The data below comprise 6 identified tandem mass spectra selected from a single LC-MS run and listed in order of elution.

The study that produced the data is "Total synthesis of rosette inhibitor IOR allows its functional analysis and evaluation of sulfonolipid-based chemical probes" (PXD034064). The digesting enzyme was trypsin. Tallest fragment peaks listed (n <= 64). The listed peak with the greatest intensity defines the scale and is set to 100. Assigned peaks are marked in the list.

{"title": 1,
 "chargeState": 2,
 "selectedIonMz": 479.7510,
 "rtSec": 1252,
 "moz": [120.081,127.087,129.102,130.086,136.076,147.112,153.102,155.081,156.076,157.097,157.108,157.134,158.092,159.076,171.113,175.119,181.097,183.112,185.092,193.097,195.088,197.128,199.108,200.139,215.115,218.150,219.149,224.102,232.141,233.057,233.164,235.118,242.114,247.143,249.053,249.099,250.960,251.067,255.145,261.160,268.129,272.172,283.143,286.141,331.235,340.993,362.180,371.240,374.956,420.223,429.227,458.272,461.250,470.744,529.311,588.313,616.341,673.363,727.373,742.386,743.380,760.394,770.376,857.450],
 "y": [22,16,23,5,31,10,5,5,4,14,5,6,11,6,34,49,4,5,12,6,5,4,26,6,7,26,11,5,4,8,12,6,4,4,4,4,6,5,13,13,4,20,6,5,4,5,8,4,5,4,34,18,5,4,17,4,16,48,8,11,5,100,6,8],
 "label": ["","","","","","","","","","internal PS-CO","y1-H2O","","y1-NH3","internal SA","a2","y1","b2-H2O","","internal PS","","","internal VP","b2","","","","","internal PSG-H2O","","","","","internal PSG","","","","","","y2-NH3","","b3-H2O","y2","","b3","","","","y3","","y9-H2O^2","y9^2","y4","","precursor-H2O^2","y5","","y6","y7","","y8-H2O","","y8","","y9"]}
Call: TPSGSASVPR (confidence 0.99)
Formula: C39H67N13O15; Explained intensity: 60%; From protein: Uncharacterized protein (PTSG_09999, F2UP80); Position in protein: 73-82

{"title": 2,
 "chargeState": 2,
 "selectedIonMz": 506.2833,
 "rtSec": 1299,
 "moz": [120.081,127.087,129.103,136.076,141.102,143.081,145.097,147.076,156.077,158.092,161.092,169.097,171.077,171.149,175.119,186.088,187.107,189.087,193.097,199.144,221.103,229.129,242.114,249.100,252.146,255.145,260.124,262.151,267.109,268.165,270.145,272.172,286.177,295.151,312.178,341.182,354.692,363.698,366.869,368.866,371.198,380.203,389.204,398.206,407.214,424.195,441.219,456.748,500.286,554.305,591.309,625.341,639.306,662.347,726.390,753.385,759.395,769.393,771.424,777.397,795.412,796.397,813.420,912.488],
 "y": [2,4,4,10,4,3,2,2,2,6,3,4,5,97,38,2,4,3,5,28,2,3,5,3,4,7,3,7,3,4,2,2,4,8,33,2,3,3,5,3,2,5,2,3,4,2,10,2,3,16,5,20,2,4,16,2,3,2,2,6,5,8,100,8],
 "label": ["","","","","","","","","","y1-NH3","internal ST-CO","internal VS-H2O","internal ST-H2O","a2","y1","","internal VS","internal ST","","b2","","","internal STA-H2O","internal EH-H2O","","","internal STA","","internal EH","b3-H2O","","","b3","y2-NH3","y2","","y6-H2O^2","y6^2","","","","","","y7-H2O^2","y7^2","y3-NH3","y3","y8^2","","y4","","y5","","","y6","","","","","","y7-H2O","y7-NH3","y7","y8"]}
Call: VVSTALEHR (confidence 0.99)
Formula: C43H74N14O14; Explained intensity: 80%; From protein: 5'-3' exoribonuclease 1 (PTSG_06722, F2UEL5); Position in protein: 769-777

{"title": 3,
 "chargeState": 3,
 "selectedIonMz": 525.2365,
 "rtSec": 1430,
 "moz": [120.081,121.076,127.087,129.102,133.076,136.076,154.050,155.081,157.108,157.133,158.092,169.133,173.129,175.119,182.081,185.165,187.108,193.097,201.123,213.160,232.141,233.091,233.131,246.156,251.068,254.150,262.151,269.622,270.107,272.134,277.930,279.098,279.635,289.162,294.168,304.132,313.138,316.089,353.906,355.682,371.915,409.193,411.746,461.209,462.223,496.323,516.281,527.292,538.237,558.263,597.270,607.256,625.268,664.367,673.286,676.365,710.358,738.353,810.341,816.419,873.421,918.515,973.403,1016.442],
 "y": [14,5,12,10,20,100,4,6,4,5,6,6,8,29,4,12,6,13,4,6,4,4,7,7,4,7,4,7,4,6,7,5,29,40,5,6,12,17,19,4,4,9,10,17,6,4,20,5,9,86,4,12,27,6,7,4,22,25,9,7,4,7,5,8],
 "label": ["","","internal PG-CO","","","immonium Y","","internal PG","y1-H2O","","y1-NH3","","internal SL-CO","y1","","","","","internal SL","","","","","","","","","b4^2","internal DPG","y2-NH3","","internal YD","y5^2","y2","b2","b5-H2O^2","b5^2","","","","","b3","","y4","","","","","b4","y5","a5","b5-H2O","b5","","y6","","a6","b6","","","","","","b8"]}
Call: RHDESLYDPGDNR (confidence 0.99)
Formula: C64H96N22O25; Explained intensity: 64%

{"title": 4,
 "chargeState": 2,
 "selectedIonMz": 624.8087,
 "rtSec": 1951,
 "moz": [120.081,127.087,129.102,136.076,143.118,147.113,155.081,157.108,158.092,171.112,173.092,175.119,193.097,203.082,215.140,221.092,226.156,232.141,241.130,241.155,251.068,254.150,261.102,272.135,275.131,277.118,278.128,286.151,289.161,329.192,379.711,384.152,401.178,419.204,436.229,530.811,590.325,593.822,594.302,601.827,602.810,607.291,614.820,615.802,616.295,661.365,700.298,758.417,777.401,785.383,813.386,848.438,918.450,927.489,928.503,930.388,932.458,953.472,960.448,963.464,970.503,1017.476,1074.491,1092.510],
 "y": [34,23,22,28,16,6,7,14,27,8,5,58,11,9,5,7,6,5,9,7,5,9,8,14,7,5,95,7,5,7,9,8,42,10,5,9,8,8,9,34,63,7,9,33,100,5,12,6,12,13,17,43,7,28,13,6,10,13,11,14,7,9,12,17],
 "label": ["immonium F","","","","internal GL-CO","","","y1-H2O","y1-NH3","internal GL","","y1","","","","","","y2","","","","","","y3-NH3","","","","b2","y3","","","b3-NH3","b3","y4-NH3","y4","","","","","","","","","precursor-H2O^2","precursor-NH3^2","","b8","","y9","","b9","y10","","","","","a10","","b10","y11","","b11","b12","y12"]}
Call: REDAGGGGLFGGR (confidence 0.99)
Formula: C51H81N19O18; Explained intensity: 50%; From protein: RCR-type E3 ubiquitin transferase (PTSG_11546, F2TVK2); Position in protein: 3157-3169

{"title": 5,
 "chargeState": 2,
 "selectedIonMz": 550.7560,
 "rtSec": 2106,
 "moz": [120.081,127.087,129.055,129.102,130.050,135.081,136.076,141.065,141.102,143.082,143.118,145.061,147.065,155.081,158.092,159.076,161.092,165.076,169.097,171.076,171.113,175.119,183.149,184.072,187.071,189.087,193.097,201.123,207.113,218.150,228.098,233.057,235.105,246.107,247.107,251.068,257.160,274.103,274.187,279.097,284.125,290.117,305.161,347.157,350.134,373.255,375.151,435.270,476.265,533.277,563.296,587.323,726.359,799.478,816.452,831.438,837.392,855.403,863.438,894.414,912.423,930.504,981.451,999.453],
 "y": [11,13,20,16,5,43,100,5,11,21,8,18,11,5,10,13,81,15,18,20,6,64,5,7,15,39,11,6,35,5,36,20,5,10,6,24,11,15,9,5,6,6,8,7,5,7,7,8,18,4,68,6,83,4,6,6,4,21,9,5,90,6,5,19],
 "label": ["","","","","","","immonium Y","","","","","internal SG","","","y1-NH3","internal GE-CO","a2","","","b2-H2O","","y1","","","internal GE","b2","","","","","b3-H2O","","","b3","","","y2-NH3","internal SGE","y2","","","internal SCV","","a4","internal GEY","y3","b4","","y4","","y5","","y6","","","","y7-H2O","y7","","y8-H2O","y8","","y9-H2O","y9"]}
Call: TSGEYSCVVR (confidence 0.90)

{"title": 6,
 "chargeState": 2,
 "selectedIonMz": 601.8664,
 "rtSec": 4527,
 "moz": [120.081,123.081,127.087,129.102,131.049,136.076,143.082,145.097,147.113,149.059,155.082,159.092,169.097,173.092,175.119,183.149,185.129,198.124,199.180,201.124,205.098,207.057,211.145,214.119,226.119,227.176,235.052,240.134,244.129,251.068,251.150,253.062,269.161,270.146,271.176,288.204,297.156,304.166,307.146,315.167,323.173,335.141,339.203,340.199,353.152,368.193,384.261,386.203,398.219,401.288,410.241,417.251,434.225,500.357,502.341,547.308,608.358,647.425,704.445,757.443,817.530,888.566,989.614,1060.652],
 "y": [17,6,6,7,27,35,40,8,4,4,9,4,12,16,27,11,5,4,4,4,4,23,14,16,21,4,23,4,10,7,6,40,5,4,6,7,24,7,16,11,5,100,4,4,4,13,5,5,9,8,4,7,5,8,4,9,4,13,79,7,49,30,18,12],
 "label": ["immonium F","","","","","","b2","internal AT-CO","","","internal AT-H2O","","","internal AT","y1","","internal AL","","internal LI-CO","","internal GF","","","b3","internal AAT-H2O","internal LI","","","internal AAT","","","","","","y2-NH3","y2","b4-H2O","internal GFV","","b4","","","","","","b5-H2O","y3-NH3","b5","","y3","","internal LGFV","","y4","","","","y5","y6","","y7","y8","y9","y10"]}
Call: AAATALGFVLIR (confidence 0.99)
Formula: C56H95N15O14; Explained intensity: 53%; From protein: Proteasome 26S subunit (PTSG_03599, F2U624); Position in protein: 578-589
Likely interfering peptide: IHFPLVTYAPIISAEK (3+), giving y1 147.113, b2 251.150, b3 398.219, y4 434.225, y5 547.308, b5 608.358, y7 757.443